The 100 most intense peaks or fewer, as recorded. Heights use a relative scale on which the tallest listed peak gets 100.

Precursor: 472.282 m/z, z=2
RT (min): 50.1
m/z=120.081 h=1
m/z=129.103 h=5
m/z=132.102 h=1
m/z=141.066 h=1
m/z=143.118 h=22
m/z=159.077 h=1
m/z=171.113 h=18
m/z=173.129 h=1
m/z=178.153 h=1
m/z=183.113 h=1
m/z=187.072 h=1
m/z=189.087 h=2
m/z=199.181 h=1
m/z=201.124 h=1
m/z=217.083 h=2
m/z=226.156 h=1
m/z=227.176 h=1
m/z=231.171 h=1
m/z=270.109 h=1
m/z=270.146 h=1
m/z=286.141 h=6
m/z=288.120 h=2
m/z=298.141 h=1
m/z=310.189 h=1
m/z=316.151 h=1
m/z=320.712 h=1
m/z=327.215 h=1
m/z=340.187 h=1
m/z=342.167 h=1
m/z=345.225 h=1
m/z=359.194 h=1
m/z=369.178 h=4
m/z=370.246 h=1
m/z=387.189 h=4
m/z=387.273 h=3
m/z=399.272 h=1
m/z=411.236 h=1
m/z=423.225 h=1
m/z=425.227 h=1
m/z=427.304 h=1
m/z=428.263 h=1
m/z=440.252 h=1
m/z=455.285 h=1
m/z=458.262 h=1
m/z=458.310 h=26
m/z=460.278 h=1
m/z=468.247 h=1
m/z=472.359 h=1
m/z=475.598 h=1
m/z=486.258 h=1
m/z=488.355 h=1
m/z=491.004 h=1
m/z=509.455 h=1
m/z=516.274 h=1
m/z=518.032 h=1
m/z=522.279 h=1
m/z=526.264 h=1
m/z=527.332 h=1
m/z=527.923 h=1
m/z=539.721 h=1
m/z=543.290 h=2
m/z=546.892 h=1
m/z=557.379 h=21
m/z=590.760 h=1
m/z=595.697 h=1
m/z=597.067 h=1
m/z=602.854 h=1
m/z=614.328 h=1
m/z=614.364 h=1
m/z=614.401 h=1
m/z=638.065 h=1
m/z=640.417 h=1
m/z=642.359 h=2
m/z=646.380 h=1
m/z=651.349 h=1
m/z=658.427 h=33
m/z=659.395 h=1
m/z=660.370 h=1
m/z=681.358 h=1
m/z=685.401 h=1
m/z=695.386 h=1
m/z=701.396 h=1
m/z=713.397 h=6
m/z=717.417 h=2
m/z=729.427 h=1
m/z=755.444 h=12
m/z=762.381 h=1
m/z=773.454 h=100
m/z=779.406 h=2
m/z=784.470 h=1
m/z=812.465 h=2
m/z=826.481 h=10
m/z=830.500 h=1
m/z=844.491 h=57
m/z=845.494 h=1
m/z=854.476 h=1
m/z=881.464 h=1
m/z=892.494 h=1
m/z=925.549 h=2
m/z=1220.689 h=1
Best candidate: VADTVARVL
Match confidence: secure, 99%
Mods: none | Elemental formula: C41H74N12O13 | Monoisotopic mass: 942.5498 Da | Explained intensity: 89% | Bond coverage: 8 of 8 | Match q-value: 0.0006 | Protein match: Serine/threonine-protein kinase PLK2 (PLK2, Q9NYY3) | Residues: 471-479 | Protein's organism: Homo sapiens | Order not fixed by the main ion series: none
Ions assigned: 132.102 = y(1); 231.171 = y(2); 387.273 = y(3); 458.310 = y(4); 557.379 = y(5); 658.427 = y(6); 773.454 = y(7); 844.491 = y(8); 171.113 = b(2); 286.141 = b(3); 387.189 = b(4); 486.258 = b(5); 713.397 = b(7); 812.465 = b(8); 370.246 = y(3)-NH3; 640.417 = y(6)-H2O; 320.712 = y(6)-H2O²⁺; 755.444 = y(7)-H2O; 826.481 = y(8)-H2O; 369.178 = b(4)-H2O; 468.247 = b(5)-H2O; 695.386 = b(7)-H2O; 143.118 = a(2); 359.194 = a(4); 458.262 = a(5); 685.401 = a(7); 784.470 = a(8); 159.077 = AD-CO internal; 173.129 = TV-CO internal; 183.113 = TV-H2O internal; 187.072 = AD internal; 189.087 = DT-CO internal; 201.124 = TV internal; 217.083 = DT internal; 270.109 = ADT-H2O internal; 288.120 = ADT internal; 298.141 = DTV-H2O internal; 316.151 = DTV internal; 327.215 = VAR internal; 428.263 = TVAR internal; 845.494 = y(8)+i

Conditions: Organism: Homo sapiens. The sample: strain: ECN90 beta-cell line; material: pancreatic beta cells; treatment: interferon-alpha; fraction: odd HPLC fractions pool. The workflow contained no protease digestion step. The data come from Q Exactive HF.